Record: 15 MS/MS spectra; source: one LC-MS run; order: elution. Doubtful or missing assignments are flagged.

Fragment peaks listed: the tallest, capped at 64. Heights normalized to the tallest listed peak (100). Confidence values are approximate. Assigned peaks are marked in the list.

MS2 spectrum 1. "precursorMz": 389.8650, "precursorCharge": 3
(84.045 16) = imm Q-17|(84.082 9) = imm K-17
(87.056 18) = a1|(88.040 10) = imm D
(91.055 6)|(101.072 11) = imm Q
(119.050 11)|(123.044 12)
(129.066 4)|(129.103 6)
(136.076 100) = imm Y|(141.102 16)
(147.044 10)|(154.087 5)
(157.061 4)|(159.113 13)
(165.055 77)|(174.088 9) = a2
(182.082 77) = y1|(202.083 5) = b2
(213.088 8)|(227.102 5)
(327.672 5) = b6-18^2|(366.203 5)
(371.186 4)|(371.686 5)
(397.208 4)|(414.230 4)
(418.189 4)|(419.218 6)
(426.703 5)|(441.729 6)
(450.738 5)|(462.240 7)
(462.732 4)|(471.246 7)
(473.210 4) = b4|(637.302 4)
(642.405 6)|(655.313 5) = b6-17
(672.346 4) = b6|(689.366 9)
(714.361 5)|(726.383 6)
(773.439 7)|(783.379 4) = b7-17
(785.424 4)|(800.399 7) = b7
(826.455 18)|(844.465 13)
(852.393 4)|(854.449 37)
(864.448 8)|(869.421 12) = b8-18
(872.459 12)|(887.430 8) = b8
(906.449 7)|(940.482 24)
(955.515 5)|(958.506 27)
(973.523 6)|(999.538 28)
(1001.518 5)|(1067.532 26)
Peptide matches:
1. NSDRKAQSVY [near certain]
PTMs: none

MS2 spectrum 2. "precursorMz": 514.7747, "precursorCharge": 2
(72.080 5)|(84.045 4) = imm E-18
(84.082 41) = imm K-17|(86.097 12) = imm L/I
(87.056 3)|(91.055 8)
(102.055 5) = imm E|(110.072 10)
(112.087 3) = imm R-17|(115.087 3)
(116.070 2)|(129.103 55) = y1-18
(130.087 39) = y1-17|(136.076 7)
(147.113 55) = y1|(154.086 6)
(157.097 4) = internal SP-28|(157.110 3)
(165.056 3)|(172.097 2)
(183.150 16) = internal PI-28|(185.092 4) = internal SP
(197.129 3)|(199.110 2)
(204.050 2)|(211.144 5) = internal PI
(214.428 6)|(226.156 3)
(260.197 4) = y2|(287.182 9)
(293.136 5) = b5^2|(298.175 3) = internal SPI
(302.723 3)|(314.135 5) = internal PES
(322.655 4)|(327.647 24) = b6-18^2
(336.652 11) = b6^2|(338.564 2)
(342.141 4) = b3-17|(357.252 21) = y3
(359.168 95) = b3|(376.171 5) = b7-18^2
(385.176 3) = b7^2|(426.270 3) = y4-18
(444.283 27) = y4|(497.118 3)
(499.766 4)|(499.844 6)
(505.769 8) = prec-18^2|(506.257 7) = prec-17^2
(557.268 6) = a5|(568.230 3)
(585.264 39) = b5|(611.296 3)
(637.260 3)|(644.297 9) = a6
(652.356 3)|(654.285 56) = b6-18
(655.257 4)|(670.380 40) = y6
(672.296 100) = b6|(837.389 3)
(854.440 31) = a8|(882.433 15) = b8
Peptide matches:
1. RSDPESPIK [near certain]
PTMs: none

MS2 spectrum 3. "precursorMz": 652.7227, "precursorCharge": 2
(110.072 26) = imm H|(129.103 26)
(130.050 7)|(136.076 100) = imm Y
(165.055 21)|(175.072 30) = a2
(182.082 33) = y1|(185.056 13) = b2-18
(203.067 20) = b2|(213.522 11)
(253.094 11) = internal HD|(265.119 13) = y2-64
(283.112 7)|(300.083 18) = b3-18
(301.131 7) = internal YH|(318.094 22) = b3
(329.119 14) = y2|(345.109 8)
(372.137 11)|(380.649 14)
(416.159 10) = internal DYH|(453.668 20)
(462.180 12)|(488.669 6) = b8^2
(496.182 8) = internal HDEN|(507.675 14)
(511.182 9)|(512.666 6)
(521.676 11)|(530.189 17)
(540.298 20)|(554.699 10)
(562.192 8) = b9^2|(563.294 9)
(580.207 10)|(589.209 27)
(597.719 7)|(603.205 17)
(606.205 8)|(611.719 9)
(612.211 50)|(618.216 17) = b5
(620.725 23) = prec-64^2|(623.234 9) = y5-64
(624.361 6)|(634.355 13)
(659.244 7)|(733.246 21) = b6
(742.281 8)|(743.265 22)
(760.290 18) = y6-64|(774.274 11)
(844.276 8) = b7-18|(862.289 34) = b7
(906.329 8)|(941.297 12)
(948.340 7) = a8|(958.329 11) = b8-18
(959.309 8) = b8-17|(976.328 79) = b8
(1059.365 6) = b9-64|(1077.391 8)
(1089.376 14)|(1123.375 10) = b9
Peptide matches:
1. DSDYHDENM[Oxidation]Y [near certain]
PTMs: oxidation on M9

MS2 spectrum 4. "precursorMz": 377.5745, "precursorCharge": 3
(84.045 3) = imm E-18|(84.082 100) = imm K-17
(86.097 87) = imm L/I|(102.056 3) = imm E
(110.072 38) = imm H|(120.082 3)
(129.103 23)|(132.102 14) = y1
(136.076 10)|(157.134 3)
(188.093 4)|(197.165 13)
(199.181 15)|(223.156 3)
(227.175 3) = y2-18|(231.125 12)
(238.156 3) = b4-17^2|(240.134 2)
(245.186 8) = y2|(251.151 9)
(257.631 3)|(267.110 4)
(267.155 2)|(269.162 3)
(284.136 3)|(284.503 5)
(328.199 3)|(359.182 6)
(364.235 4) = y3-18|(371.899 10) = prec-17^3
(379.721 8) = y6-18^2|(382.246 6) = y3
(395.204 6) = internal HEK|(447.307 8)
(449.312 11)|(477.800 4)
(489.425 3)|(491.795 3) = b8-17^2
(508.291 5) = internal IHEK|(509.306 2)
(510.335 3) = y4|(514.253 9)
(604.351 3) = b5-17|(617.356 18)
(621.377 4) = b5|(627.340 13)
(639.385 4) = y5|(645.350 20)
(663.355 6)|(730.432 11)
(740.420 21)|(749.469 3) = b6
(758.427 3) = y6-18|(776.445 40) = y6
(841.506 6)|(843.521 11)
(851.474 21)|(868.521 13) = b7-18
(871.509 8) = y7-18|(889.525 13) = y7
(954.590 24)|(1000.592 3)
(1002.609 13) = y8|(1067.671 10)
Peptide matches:
1. KLIHEKHLL [near certain]
PTMs: none

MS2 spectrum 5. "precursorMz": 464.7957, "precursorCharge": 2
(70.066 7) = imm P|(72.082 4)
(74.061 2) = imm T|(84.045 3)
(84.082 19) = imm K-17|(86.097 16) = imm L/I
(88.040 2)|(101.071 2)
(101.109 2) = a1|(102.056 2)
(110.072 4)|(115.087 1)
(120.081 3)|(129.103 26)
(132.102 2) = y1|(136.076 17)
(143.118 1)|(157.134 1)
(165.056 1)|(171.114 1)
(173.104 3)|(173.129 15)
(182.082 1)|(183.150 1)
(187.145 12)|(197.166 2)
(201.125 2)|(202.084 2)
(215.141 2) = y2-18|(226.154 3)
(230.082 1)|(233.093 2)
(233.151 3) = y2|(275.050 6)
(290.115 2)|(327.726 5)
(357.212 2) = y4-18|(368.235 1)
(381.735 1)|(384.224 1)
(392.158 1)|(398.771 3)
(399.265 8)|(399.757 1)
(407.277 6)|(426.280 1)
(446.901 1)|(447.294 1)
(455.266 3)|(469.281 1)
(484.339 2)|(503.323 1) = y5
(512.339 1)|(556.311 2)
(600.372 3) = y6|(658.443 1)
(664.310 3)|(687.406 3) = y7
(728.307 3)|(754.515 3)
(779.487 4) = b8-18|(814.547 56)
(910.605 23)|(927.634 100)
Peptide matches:
1. KLSPKAATL [very likely]
PTMs: none

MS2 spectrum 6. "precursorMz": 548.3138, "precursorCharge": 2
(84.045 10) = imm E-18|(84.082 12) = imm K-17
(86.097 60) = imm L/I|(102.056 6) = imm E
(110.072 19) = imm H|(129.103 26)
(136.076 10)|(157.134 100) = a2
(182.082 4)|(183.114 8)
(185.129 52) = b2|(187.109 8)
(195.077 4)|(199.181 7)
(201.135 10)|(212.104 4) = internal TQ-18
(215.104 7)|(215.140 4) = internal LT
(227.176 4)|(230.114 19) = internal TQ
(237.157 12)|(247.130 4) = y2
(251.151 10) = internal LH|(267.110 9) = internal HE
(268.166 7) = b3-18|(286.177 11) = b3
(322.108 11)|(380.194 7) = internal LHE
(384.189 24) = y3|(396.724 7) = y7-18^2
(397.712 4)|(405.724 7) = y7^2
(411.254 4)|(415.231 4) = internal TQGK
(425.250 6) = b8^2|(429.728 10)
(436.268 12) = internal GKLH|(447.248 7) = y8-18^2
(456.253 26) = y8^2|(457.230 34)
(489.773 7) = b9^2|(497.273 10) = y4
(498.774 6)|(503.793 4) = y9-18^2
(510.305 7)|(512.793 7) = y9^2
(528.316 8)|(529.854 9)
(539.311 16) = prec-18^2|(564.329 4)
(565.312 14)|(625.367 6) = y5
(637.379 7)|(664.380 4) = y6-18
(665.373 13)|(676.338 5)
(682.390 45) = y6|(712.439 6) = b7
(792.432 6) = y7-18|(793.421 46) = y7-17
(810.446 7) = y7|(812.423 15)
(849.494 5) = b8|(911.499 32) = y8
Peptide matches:
1. ALTQGKLHEV [near certain]
PTMs: none

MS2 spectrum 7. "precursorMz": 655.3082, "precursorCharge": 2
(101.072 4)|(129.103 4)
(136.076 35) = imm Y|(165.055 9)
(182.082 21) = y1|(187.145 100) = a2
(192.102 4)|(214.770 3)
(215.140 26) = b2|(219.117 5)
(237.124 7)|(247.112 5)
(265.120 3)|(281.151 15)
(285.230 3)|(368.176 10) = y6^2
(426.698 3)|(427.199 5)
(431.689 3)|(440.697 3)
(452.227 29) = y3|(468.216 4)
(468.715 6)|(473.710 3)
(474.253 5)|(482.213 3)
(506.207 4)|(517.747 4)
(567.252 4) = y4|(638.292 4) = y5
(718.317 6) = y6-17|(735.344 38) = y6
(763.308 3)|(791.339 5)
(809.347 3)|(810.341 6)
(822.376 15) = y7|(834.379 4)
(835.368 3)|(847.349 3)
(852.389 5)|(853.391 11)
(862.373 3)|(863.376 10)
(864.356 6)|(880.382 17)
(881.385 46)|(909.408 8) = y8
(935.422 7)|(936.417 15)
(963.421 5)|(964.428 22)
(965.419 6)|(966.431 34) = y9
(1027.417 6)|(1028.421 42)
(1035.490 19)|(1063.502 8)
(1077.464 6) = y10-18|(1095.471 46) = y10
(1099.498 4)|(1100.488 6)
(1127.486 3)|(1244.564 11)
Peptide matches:
1. TIEGSSPADNRY [near certain]
PTMs: none

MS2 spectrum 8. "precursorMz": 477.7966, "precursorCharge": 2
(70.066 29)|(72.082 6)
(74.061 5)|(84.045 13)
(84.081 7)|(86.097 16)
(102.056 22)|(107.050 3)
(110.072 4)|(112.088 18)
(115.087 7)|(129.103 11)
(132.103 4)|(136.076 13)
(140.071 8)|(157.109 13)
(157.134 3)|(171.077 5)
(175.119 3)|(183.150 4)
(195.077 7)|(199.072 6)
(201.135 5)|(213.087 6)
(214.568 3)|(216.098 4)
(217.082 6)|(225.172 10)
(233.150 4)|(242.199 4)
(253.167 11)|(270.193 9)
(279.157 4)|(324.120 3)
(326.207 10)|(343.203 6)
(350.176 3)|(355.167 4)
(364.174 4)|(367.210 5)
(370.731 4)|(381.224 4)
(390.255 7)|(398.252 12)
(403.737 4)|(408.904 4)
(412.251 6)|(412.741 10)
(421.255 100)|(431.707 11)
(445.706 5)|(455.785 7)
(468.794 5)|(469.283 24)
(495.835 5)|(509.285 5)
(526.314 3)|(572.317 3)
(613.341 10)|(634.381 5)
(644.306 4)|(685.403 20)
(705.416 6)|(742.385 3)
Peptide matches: none found

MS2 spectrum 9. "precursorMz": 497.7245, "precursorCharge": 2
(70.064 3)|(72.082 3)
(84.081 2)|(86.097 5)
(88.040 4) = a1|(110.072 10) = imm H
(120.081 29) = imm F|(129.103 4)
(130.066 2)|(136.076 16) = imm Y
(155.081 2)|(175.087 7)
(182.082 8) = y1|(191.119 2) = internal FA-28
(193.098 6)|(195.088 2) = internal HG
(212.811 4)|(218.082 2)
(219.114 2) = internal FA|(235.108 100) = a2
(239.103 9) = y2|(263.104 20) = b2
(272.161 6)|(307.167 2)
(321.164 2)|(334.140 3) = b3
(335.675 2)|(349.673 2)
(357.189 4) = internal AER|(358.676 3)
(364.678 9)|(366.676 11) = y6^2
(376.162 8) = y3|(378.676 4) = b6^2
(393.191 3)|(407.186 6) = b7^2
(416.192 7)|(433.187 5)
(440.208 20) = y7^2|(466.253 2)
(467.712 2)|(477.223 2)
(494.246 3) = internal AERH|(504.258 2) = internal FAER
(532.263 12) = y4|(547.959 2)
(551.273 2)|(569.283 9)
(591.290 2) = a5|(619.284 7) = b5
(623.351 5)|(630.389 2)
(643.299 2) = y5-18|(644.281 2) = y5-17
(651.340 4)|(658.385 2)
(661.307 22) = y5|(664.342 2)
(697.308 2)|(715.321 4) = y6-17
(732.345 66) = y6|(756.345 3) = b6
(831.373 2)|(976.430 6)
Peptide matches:
1. DFAERHGY [near certain]
PTMs: none

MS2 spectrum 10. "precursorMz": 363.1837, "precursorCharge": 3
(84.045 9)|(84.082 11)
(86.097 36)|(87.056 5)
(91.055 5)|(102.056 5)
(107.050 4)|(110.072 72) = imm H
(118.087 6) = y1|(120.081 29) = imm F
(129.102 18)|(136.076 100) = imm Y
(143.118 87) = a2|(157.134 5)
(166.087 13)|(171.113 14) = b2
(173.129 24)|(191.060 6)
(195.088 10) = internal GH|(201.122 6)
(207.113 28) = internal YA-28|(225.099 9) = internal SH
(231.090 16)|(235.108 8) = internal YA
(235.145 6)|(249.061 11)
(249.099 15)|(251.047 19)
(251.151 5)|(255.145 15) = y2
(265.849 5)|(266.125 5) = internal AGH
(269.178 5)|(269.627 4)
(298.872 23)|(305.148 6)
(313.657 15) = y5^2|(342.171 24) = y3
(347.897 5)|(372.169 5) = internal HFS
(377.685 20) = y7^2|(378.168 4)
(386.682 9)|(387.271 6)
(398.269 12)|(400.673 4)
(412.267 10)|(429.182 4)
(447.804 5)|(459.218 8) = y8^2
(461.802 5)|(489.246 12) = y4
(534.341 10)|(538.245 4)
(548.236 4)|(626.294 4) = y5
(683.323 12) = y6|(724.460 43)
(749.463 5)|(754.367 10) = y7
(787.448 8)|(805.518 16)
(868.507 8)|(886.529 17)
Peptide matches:
1. AVYAGHFSHV [near certain]
PTMs: none

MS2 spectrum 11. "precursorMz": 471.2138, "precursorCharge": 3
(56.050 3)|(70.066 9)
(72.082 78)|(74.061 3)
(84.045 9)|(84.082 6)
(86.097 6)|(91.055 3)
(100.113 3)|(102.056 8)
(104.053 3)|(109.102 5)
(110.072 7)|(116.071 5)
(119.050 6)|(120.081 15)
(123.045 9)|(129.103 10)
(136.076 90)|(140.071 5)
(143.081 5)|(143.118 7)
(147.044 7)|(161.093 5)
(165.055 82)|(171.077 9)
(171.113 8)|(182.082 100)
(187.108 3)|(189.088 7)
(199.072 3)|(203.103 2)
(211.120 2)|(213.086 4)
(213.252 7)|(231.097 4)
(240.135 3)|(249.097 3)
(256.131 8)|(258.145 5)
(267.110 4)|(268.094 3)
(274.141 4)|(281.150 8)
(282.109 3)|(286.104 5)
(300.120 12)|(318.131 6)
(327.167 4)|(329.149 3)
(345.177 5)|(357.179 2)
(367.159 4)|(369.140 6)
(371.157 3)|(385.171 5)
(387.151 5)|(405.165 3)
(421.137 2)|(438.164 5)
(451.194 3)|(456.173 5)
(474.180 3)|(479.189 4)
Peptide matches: no reliable match

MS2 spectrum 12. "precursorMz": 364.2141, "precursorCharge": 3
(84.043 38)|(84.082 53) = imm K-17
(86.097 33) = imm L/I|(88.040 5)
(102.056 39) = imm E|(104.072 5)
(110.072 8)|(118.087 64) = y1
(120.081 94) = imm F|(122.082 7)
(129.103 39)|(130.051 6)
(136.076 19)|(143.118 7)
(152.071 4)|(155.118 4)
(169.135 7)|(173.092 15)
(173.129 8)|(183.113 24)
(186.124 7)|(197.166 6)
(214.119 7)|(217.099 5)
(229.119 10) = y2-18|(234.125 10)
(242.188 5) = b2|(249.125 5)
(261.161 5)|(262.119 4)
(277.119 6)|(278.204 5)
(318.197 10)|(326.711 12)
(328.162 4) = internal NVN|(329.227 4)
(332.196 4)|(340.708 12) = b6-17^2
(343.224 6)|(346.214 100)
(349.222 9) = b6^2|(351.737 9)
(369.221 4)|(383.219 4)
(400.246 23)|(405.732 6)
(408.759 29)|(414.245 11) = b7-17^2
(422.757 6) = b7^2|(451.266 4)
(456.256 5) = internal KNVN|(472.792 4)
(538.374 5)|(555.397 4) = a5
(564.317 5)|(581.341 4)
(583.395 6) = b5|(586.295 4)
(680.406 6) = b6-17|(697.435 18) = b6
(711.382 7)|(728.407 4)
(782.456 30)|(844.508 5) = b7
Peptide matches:
1. KLKNVNFEV [near certain]
PTMs: none

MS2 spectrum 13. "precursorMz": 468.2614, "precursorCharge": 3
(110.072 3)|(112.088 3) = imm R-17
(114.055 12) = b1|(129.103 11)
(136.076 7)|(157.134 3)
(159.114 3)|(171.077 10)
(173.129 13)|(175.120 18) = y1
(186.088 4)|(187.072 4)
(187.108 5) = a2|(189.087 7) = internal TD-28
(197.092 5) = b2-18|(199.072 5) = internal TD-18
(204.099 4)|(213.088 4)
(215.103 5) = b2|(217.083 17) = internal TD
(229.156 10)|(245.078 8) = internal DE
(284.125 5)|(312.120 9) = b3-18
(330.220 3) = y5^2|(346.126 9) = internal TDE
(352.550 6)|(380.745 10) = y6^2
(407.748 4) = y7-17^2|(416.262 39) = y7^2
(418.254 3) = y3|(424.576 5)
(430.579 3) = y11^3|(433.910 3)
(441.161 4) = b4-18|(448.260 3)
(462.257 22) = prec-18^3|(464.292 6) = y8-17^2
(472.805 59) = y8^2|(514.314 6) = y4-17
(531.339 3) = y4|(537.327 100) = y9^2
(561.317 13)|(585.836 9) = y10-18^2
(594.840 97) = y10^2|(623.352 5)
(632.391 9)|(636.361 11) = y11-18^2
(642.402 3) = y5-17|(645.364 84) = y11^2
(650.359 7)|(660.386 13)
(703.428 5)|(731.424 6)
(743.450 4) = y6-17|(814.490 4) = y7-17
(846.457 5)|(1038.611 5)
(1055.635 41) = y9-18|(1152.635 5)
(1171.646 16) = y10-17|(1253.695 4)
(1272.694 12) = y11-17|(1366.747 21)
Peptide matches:
1. [Acetyl]-ATDELATKLSRR [near certain]
PTMs: acetylation on the N-terminus

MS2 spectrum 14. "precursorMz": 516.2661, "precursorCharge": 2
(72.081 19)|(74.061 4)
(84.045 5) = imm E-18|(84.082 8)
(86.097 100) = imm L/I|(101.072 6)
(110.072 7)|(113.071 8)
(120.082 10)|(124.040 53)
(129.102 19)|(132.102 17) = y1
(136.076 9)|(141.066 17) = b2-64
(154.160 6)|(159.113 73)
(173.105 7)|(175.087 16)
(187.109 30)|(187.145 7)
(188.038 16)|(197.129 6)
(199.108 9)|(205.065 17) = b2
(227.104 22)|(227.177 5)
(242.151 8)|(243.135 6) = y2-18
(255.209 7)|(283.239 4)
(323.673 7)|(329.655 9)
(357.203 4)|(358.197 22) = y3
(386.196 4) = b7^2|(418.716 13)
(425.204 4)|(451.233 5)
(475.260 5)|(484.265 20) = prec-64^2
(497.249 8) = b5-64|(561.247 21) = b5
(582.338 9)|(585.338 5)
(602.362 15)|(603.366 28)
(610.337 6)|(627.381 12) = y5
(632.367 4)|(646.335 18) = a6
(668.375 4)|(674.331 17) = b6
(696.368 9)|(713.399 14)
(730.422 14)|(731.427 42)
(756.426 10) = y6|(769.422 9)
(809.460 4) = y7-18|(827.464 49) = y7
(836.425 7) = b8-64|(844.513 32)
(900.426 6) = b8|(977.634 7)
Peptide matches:
1. GM[Oxidation]AERIPEL [near certain]
PTMs: oxidation on M2

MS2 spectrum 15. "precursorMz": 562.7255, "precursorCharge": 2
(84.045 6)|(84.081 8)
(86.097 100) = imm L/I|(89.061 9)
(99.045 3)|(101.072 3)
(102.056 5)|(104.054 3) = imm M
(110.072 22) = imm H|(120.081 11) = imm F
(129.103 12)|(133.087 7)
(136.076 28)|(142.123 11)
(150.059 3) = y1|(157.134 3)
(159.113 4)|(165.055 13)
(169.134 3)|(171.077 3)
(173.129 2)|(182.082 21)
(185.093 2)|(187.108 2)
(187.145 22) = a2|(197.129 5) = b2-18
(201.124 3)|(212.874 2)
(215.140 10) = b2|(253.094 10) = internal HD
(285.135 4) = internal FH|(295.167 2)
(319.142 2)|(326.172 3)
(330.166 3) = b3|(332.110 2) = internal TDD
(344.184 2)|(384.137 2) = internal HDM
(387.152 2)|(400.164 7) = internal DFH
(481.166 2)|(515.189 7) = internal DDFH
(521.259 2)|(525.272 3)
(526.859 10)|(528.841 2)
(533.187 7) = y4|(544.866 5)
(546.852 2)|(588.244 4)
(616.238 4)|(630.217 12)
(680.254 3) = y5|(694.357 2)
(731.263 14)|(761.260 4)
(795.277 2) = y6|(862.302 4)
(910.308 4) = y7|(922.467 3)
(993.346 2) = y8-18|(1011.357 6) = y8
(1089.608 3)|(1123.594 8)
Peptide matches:
1. ITDDFHDMM [near certain]
PTMs: none

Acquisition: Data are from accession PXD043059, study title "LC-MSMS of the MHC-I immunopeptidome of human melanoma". Species sampled: Homo sapiens. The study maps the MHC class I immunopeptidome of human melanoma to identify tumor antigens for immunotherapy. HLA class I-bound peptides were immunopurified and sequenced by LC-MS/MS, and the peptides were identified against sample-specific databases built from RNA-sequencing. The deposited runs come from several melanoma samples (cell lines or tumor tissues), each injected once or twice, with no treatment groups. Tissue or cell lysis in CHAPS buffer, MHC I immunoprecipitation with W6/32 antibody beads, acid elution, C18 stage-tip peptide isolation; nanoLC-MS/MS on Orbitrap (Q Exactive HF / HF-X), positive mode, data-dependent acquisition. Experimental condition: extract: MHC class I immunoprecipitated peptides. The peptides were not produced by a protease digestion step.